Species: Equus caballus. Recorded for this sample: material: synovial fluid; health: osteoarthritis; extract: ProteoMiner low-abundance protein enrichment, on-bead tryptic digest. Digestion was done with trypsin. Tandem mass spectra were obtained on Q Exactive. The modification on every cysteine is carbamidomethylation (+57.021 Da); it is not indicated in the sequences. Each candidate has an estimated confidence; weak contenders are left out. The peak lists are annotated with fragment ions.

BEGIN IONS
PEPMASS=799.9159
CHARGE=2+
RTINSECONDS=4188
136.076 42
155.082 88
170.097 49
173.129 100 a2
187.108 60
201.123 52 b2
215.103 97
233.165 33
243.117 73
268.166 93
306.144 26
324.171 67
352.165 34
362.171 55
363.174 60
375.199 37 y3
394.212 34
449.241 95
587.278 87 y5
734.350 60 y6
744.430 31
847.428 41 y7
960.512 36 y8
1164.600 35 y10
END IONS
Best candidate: SIFSGFLLFPDREA
P(correct): 99%
Modified residues: none | Calculated mass: 1597.8140 Da | Share of listed intensity explained: 32% | Bond coverage: 7 of 13 | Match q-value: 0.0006 | Observed mass: 1597.817 Da